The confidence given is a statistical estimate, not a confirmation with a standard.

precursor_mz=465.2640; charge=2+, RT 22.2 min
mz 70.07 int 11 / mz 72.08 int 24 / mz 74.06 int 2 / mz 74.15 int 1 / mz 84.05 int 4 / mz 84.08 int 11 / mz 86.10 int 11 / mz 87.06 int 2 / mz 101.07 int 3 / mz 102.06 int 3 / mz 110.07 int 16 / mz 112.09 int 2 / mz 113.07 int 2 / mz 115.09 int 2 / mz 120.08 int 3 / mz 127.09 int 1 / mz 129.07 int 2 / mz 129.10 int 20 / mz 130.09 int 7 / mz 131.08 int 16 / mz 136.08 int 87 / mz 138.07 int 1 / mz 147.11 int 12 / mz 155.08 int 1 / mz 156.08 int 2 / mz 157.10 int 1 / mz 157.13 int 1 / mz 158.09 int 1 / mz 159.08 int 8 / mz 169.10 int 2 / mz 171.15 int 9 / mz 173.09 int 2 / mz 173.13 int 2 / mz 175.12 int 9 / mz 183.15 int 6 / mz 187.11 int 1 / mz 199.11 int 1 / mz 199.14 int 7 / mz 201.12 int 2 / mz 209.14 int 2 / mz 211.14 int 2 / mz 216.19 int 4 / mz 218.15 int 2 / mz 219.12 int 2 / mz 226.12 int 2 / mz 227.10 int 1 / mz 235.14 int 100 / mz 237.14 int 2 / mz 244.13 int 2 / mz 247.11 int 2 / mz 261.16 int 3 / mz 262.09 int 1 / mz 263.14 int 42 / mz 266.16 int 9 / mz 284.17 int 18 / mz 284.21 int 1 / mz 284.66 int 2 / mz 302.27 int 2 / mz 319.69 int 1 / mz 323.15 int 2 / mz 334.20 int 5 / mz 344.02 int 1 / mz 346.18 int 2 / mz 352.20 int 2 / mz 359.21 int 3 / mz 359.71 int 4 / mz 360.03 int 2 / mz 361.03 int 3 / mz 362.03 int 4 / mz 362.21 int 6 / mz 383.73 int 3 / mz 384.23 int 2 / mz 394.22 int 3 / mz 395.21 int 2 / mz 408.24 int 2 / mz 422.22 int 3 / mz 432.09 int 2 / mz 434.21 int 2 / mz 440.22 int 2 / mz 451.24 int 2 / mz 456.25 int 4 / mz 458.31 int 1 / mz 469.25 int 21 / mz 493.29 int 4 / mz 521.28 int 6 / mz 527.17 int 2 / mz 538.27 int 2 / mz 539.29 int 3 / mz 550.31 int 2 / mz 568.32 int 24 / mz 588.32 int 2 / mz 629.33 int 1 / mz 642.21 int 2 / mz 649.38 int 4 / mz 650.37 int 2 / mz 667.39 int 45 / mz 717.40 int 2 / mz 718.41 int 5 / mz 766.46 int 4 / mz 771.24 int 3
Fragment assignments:
147.11	y_1 +K
284.17	y_2 +H
469.25	y_4 +GQ
568.32	y_5 +V
284.66	y_5++
667.39	y_6 +V
334.20	y_6++
766.46	y_7 +V
383.73	y_7++
263.14	b_2 +YV
362.21	b_3 +V
129.10	y_1-H2O
130.09	y_1-NH3
266.16	y_2-H2O
394.22	y_3-H2O
395.21	y_3-NH3
451.24	y_4-H2O
629.33	b_6-NH3
235.14	a_2
157.10	int. VG
171.15	int. VV-CO
199.14	int. VV
323.15	int. GQH
422.22	int. VGQH
72.08	imm(V)
84.05	imm(Q-NH3)
84.08	imm(K-NH3)
101.07	imm(Q)
110.07	imm(H)
136.08	imm(Y)
ID: YVVVGQHK
P(correct): 99%
Chemical formula: C43H68N12O11
Calculated mass: 928.5131 Da
Error: +0.4 ppm
Share of listed intensity explained: 71%
Bond coverage: 6 of 7
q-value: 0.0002
From protein: Uncharacterized protein (Esi_0035_0076, D7FYU4)
Position in protein: 43-50
Precursor neutral mass: 928.513 Da
Stretches of unproven order: G5-Q6

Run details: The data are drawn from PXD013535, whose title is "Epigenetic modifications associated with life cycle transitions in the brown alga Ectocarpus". organism=Ectocarpus siliculosus. Sample conditions: strain: Ec32; material: histones from isolated nuclei; extract: acid-extracted histones, SDS-PAGE gel band, protease digest. For digestion, trypsin was used. Spectra were recorded on Q Exactive HF-X using HCD fragmentation.